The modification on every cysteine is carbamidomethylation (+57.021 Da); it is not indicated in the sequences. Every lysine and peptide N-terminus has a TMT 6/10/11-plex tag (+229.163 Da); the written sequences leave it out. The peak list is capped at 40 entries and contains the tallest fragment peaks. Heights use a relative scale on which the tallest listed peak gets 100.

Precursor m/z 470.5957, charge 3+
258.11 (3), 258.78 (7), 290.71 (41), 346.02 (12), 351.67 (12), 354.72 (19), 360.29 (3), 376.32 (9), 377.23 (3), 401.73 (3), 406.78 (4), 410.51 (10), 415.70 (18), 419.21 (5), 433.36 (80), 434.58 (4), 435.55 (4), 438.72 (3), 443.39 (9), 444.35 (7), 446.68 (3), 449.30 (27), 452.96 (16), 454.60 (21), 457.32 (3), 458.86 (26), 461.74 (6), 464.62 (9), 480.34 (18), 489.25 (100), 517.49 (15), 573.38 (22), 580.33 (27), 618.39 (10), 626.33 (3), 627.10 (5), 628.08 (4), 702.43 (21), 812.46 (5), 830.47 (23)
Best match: TLEEQM[Oxidation]GK (firm)
Theoretical neutral mass: 1408.7638 Da
Precursor error: +1.1 ppm
Matched intensity: 68%
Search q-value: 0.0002
Source protein: Small subunit processome component 20 homolog (UTP20, O75691)
Protein positions: 1690-1697
Protein's organism: Homo sapiens
Order not shown by the fragments: T1-L2
Explained peaks: 290.71 y3^2, 351.67 b4^2, 354.72 y4^2, 376.32 y1, 406.78 b5-18^2, 415.70 b5^2, 419.21 y5^2, 433.36 y2, 444.35 b2, 464.62 p-18^3, 480.34 b6-18^2, 489.25 b6^2, 573.38 b3, 580.33 y3, 702.43 b4, 812.46 b5-18, 830.47 b5

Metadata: Sample: Homo sapiens. Enzymatic digestion was performed using trypsin. MS instrument: Orbitrap Fusion Lumos | fragmentation: CID. MS2 resolution: low (0.5 m/z tolerance).